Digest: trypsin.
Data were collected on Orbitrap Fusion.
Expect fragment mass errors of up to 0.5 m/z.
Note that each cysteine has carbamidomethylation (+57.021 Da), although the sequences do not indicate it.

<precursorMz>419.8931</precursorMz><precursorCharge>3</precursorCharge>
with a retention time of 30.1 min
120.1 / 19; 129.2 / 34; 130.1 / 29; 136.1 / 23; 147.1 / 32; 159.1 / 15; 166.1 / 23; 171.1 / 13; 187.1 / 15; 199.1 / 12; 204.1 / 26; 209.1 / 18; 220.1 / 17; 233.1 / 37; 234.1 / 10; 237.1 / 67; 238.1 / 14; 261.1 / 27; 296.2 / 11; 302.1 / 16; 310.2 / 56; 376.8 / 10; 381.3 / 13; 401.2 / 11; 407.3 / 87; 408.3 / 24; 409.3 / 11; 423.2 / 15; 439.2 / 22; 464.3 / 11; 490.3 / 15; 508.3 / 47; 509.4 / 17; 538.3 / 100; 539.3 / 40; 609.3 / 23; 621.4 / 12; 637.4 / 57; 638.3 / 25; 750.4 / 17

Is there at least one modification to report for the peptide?
No, none to report.

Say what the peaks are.
mz,ion
147.1,y1
310.2,y2
407.3,y3
204.1,y3++
508.3,y4
621.4,y5
237.1,b2
423.2,b3
538.3,b4
637.4,b5
750.4,b6
129.2,y1-H2O
490.3,y4-H2O
209.1,a2
136.1,Imm-Y
159.1,Imm-W
408.3,y3 iso1
509.4,y4 iso1
539.3,b4 iso1
638.3,b5 iso1

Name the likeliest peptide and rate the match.
VHWDVLTPYK
Reliability: 99%

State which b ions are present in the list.
b2, b3, b4, b5 and b6.

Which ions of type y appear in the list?
y1, y2, y3, y4 and y5.

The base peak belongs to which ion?
m/z 538.3, ion b4, the first 4 residues (VHWD), charge 1+.